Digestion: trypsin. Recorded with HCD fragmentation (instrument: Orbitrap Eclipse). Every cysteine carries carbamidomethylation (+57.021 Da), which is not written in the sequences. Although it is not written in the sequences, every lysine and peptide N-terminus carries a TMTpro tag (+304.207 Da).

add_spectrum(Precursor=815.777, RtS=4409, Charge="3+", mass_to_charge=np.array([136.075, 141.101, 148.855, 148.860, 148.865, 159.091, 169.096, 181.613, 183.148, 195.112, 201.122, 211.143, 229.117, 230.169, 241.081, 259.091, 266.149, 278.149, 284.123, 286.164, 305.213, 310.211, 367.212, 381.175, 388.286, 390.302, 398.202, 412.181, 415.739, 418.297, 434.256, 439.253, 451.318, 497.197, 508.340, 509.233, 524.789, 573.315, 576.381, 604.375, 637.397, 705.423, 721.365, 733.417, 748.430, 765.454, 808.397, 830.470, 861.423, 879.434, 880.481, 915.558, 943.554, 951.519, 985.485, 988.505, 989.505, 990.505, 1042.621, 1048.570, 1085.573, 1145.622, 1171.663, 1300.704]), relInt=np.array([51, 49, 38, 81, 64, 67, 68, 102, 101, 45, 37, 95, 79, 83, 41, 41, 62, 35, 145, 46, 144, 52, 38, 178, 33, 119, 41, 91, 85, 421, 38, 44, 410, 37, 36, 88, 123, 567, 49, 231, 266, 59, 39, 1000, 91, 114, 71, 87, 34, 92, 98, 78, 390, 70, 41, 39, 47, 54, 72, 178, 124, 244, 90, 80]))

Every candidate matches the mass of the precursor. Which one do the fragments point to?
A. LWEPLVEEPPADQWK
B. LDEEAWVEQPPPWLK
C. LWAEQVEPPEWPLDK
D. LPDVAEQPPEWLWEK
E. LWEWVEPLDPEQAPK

A
The b and y ion matches total 17 for A, 2 for B, 3 for C, 2 for D and 5 for E.

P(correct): 0.99
Assigned peaks: 451.32 y1, 637.40 y2, 765.45 y3, 880.48 y4, 951.52 y5, 1048.57 y6, 524.79 y6++, 1145.62 y7, 573.32 y7++, 418.30 b1, 604.38 b2, 733.42 b3, 830.47 b4, 943.55 b5, 1042.62 b6, 1171.66 b7, 1300.70 b8, 748.43 y3-NH3, 390.30 a1, 576.38 a2, 705.42 a3, 915.56 a5, 141.10 internal PA-CO, 169.10 internal PA, 183.15 internal PL-CO, 195.11 internal PP, 201.12 internal VE-CO, 211.14 internal PL, 229.12 internal VE, 241.08 internal EE-H2O, 259.09 internal EE, 266.15 internal PPA, 284.12 internal PAD, 310.21 internal PLV, 381.18 internal PPAD, 412.18 internal PADQ, 439.25 internal EPLV, 509.23 internal PPADQ, 159.09 Imm-W, 305.21 tag ion